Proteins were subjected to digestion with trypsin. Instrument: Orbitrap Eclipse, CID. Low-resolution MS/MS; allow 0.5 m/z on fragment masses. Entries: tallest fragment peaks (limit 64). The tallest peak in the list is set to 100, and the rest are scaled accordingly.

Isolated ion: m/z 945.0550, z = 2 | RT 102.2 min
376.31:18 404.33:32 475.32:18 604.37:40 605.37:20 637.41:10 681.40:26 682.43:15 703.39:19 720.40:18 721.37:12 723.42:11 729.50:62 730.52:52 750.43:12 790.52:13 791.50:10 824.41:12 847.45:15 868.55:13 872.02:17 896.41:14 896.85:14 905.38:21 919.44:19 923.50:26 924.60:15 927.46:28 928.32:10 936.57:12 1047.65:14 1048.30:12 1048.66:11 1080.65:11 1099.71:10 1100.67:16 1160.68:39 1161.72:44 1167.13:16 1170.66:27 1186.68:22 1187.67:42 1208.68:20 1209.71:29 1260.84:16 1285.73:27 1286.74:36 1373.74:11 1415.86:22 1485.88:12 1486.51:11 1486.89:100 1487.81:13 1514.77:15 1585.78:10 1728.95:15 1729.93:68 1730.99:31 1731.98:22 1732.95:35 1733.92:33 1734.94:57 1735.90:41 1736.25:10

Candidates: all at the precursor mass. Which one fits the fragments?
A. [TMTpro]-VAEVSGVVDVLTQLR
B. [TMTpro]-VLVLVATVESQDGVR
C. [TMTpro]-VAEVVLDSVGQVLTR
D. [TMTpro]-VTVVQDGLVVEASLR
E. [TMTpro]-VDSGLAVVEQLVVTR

A ([TMTpro]-VAEVSGVVDVLTQLR). Matched b and y ions by option: 12 for A, 7 for B, 7 for C, 7 for D and 5 for E.

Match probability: 99%
Peak annotations: 729.50 [y(6)], 604.37 [b(3)], 1160.68 [b(9)], 404.33 [b(1)], 1285.73 [y(12)], 1186.68 [y(11)], 605.37 [b(3) iso1], 703.39 [b(4)], 376.31 [a(1)], 475.32 [b(2)], 847.45 [b(6)], 790.52 [b(5)], 1485.88 [y(14)], 1099.71 [y(10)]